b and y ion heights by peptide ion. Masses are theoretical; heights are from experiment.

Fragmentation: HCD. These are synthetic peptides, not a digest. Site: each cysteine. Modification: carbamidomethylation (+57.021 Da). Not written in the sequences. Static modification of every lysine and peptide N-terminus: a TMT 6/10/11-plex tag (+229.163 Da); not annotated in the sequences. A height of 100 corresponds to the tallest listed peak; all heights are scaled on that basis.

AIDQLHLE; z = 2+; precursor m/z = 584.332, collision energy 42
148.060: 2% (y1)
261.145: 3% (y2)
301.207: 11% (b1)
398.203: 7% (y3)
414.291: 11% (b2)
454.264: 2% (b6²⁺)
529.318: 67% (b3)
657.377: 100% (b4)
770.461: 43% (b5)

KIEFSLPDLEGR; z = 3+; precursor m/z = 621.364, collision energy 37
175.119: 21% (y1)
232.140: 79% (y2)
294.218: 22% (b1²⁺)
343.677: 14% (y6²⁺)
350.760: 15% (b2²⁺)
361.183: 4% (y3)
400.219: 1% (y7²⁺)
415.281: 71% (b3²⁺)
474.267: 98% (y4)
488.815: 31% (b4²⁺)
532.331: 100% (b5²⁺)
587.428: 7% (b1)
588.873: 61% (b6²⁺)
589.294: 7% (y5)
637.400: 2% (b7²⁺)
686.347: 68% (y6)
694.913: 100% (b8²⁺)
700.512: 3% (b2)
751.455: 11% (b9²⁺)
799.431: 9% (y7)
815.976: 14% (b10²⁺)
829.555: 6% (b3)
886.463: 19% (y8)
976.623: 5% (b4)
1033.531: 19% (y9)
1063.655: 14% (b5)
1162.574: 11% (y10)
1176.739: 8% (b6)
1275.658: 9% (y11)

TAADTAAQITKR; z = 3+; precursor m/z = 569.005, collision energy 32
175.119: 13% (y1)
266.692: 3% (y2²⁺)
331.218: 6% (b1)
373.758: 2% (y4²⁺)
402.255: 6% (b2)
437.787: 3% (y5²⁺)
473.292: 8% (b3)
508.824: 3% (y7²⁺)
559.348: 100% (y8²⁺)
588.319: 50% (b4)
616.862: 5% (y9²⁺)
633.424: 8% (y3)
652.380: 12% (y10²⁺)
687.899: 35% (y11²⁺)
689.367: 15% (b5)
746.509: 5% (y4)
760.404: 21% (b6)
765.948: 35% (b11²⁺)
831.441: 17% (b7)
874.567: 4% (y5)
945.604: 6% (y6)
959.500: 13% (b8)
1016.641: 3% (y7)
1072.584: 2% (b9)

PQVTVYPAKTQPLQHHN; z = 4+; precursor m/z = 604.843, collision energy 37
133.061: 4% (y1)
270.120: 56% (y2)
373.191: 7% (y6²⁺)
407.179: 28% (y3)
455.282: 68% (b2)
500.614: 3% (y11³⁺)
535.237: 7% (y4)
554.350: 47% (b3)
648.321: 5% (y5)
655.398: 100% (b4)
666.373: 5% (y9²⁺)
697.383: 3% (y16³⁺)
701.891: 7% (y10²⁺)
721.942: 5% (b9²⁺)
745.374: 37% (y6)
750.418: 63% (y11²⁺)
754.466: 86% (b5)
772.466: 4% (b10²⁺)
831.949: 9% (y12²⁺)
836.495: 3% (b11²⁺)
881.484: 3% (y13²⁺)
917.529: 13% (b6)
974.480: 3% (y8)

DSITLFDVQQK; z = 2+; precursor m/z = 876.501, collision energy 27
345.197: 75% (b1)
376.276: 50% (y1)
432.229: 25% (b2)
504.334: 50% (y2)
545.313: 75% (b3)
632.393: 50% (y3)
646.361: 50% (b4)
731.461: 100% (y4)
759.445: 50% (b5)
846.488: 50% (y5)
906.513: 25% (b6)
993.557: 50% (y6)
1021.540: 75% (b7)
1106.641: 25% (y7)
1207.688: 25% (y8)

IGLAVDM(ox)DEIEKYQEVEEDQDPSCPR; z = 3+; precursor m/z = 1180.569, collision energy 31
272.172: 4% (y2)
343.254: 7% (b1)
400.276: 5% (b2)
432.202: 2% (y3)
513.360: 8% (b3)
584.397: 8% (b4)
616.287: 100% (y5)
683.465: 6% (b5)
731.314: 2% (y6)
798.492: 16% (b6)
859.373: 18% (y7)
894.995: 4% (b12²⁺)
974.400: 3% (y8)
976.526: 5% (b13²⁺)
1040.555: 4% (b14²⁺)
1054.991: 6% (y15²⁺)
1060.555: 5% (b8)
1103.442: 4% (y9)
1105.077: 7% (b15²⁺)
1119.513: 4% (y16²⁺)
1154.611: 8% (b16²⁺)
1176.055: 3% (y17²⁺)
1219.132: 6% (b17²⁺)
1232.485: 6% (y10)
1240.576: 9% (y18²⁺)
1283.654: 5% (b18²⁺)
1331.553: 6% (y11)
1341.167: 13% (b19²⁺)
1371.607: 6% (y20²⁺)
1405.196: 3% (b20²⁺)
1431.724: 14% (b11)
1460.596: 3% (y12)
1462.710: 39% (b21²⁺)
1514.173: 3% (y23²⁺)
1599.226: 4% (y25²⁺)
1751.718: 3% (y14)

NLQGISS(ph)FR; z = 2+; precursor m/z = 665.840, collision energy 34
175.119: 100% (y1)
322.187: 96% (y2)
344.213: 88% (b1)
457.297: 52% (b2)
585.356: 94% (b3)
642.377: 94% (b4)
755.461: 80% (b5)
842.493: 10% (b6)

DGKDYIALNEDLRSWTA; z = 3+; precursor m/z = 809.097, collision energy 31
191.103: 6% (y2)
345.197: 13% (b1)
380.242: 3% (b3²⁺)
437.755: 99% (b4²⁺)
519.287: 23% (b5²⁺)
575.829: 40% (b6²⁺)
611.348: 43% (b7²⁺)
620.315: 2% (y5)
667.890: 27% (b8²⁺)
724.911: 14% (b9²⁺)
733.399: 79% (y6)
789.432: 16% (b10²⁺)
846.946: 100% (b11²⁺)
848.426: 11% (y7)
874.503: 9% (b4)
903.488: 4% (b12²⁺)
977.469: 5% (y8)
1037.567: 13% (b5)
1041.047: 7% (y16²⁺)
1091.512: 12% (y9)
1118.094: 2% (b15²⁺)
1204.596: 9% (y10)
1221.688: 2% (b7)
1275.633: 12% (y11)
1388.717: 3% (y12)
1551.780: 9% (y13)

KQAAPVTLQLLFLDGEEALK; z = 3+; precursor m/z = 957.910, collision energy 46
294.218: 4% (b1²⁺)
358.247: 18% (b2²⁺)
376.276: 45% (y1)
393.766: 47% (b3²⁺)
429.284: 100% (b4²⁺)
477.810: 35% (b5²⁺)
489.360: 21% (y2)
527.345: 70% (b6²⁺)
560.397: 16% (y3)
577.869: 78% (b7²⁺)
587.428: 20% (b1)
634.411: 19% (b8²⁺)
689.440: 8% (y4)
698.440: 19% (b9²⁺)
715.487: 16% (b2)
786.524: 27% (b3)
818.482: 2% (y5)
857.561: 36% (b4)
875.504: 10% (y6)
954.614: 2% (b5)
990.531: 5% (y7)
1053.682: 7% (b6)
1103.615: 2% (y8)
1154.730: 5% (b7)
1250.683: 1% (y9)
1267.814: 3% (b8)
1395.872: 1% (b9)

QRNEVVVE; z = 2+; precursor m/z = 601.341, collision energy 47
148.060: 11% (y1)
247.129: 6% (y2)
358.229: 7% (b1)
379.211: 100% (b4²⁺)
428.746: 22% (b5²⁺)
478.280: 8% (b6²⁺)
514.330: 3% (b2)
574.308: 2% (y5)
628.373: 3% (b3)
757.415: 23% (b4)
856.484: 9% (b5)
955.552: 2% (b6)